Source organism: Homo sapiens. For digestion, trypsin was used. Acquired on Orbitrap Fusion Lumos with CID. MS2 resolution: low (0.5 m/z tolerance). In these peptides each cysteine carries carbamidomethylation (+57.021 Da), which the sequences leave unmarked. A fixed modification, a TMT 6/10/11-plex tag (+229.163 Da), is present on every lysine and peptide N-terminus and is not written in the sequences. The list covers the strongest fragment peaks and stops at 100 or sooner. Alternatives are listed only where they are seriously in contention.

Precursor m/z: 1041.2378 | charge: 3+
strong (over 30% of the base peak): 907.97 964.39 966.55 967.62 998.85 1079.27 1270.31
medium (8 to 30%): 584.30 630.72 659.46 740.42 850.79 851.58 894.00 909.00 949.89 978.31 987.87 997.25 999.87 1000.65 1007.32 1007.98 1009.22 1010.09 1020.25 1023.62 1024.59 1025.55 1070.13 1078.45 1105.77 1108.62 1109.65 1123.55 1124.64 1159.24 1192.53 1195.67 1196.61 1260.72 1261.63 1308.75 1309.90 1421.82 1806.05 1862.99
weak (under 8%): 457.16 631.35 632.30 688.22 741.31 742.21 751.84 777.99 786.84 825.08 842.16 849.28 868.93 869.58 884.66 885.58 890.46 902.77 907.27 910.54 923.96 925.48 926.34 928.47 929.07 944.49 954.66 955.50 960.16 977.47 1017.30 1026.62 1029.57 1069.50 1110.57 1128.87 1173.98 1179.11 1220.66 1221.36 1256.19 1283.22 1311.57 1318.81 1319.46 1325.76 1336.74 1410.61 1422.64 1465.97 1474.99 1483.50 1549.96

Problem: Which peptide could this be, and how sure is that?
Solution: NLTYFGVVHGPSAQLLSAAPEGVPLAQR [99%]

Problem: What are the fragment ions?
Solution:
457.16,b2
584.30,y5
630.72,b9++
659.46,b10++
740.42,y7
741.31,y7 isotope
850.79,b14++
869.58,y8
894.00,y18-H2O++
907.97,b15++
925.48,b6
964.39,b16++
966.55,y9
967.62,y9 isotope
998.85,b17-H2O++
1007.98,b17++
1024.59,b7
1078.45,b19++
1108.62,y11
1109.65,y11 isotope
1123.55,b8
1124.64,b8 isotope
1195.67,y12
1260.72,b9
1261.63,b9 isotope
1308.75,y13
1421.82,y14
1422.64,y14 isotope
1549.96,y15

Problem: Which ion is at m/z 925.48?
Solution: m/z: 925.48 | Ion: b6 | Description: the first 6 residues (NLTYFG), charge 1+

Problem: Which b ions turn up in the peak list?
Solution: b2, b6, b7, b8, b9, b10, b14, b15, b16, b17 and b19.